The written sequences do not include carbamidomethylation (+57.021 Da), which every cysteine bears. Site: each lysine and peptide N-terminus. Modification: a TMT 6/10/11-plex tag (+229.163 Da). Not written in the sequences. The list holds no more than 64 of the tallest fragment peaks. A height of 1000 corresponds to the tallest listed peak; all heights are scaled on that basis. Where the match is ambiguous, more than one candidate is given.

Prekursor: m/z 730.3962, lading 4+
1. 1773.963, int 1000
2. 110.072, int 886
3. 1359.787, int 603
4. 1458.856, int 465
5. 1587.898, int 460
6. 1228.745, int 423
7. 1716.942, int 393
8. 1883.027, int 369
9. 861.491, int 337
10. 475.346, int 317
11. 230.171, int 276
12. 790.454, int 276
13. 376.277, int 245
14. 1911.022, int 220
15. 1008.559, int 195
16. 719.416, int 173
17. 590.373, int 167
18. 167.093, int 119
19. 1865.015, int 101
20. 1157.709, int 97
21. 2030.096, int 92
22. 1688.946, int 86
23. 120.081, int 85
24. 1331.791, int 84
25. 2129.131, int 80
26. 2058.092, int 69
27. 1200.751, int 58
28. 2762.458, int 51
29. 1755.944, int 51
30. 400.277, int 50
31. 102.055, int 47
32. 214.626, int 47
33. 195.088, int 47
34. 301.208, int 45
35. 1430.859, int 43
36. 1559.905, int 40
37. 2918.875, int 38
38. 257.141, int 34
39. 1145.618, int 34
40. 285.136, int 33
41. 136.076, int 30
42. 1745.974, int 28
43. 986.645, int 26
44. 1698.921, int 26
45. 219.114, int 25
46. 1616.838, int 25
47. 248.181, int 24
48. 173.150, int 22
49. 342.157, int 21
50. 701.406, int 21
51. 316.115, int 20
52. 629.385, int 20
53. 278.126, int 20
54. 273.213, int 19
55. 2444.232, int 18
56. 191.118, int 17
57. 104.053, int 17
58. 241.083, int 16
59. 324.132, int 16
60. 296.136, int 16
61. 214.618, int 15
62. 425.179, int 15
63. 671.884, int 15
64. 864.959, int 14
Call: AVTQKGNAMVEEGHFAAEDVK
Assignment confidence: 0.99
Modifications: only the fixed ones
Theoretical neutral mass: 2917.5576 Da
Share of listed intensity explained: 95%
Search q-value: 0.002
Neutral mass: 2917.556 Da
Residues whose order the peaks leave open: T3-Q4, G6-N7
Assigned peaks: immonium E (102.06), immonium M (104.05), immonium H (110.07), immonium F (120.08), int GH-CO (167.09), int FA-CO (191.12), int GH (195.09), int FA (219.11), cleaved tag (230.17), int HF-CO (257.14), a1+ (273.21), int HF (285.14), b1+ (301.21), int EEG (316.12), int EGH (324.13), int GHF (342.16), y1+ (376.28), b2+ (400.28), y2+ (475.35), y3+ (590.37), b4+ (629.39), b9-NH3++ (671.88), y4-H2O+ (701.41), y4+ (719.42), y5+ (790.45), y6+ (861.49), b5+ (986.65), y7+ (1008.56), y8+ (1145.62), b7+ (1157.71), a8+ (1200.75), b8+ (1228.75), a9+ (1331.79), b9+ (1359.79), a10+ (1430.86), b10+ (1458.86), a11+ (1559.91), b11+ (1587.90), a12+ (1688.95), b12-H2O+ (1698.92), b12+ (1716.94), a13+ (1745.97), b13-H2O+ (1755.94), b13+ (1773.96), a14+ (1883.03), b14+ (1911.02), a15+ (2030.10), b15+ (2058.09), b16+ (2129.13), b19+ (2444.23)

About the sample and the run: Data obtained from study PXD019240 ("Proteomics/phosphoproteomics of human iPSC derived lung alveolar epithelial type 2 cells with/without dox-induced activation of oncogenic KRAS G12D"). The sample was prepared from Homo sapiens. Protease used: trypsin. The spectra were recorded on Q Exactive HF-X. The peak lists were processed by MaxQuant, which moves fragments of known charge to their 1+ m/z.